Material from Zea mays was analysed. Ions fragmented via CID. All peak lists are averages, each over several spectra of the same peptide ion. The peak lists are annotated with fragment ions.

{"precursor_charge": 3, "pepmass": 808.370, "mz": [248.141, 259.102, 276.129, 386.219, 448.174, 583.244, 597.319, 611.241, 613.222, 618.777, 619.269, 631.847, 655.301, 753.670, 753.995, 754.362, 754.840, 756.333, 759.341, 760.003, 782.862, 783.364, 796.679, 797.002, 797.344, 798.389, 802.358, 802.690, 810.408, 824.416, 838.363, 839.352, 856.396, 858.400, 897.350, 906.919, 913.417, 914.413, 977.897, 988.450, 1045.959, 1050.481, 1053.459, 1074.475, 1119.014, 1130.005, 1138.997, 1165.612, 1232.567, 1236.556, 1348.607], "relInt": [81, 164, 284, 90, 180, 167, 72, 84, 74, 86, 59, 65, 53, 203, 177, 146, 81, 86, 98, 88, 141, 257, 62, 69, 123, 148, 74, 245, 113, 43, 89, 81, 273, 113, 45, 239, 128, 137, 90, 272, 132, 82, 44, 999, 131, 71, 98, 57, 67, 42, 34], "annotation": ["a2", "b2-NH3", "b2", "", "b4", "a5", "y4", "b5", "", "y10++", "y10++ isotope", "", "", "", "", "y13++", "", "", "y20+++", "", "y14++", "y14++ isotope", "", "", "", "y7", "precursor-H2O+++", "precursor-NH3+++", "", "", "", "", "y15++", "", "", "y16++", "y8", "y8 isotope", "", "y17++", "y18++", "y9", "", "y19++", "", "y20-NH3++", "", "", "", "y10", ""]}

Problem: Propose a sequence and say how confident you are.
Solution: FQGDYTFGSLAWHDGGSHWVR, probability 0.99